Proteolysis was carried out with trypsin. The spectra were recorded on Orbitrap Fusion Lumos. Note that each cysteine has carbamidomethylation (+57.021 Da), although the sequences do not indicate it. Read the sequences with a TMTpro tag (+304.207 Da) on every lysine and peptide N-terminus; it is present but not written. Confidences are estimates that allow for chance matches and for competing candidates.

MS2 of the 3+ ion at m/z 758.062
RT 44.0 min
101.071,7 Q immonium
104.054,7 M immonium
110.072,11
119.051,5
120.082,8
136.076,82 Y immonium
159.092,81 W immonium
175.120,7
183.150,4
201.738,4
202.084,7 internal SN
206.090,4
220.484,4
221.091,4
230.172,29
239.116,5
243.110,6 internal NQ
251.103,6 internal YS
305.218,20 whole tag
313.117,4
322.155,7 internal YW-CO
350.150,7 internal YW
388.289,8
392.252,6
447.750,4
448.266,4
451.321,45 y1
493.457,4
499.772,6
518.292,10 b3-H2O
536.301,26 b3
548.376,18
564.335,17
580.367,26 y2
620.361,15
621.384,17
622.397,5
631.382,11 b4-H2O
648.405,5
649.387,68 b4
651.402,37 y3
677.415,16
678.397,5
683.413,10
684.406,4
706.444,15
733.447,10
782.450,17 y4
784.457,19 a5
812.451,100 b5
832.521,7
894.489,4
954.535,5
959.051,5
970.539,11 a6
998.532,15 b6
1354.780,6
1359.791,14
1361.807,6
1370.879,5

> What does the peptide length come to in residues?
Number of residues: 14.

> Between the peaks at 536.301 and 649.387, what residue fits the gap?
Measured gap 113.086 versus residue mass 113.084: a match to leucine or isoleucine (L/I).

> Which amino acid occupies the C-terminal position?
K (lysine).

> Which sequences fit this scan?
- GSSLYWYSNQMAEK - 99%

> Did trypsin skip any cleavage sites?
Missed cleavages: none.

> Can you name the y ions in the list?
y1, y2, y3 and y4.

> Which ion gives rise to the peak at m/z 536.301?
m/z 536.301 = b3; the first 3 residues (GSS), charge 1+.

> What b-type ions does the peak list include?
b3, b4, b5 and b6.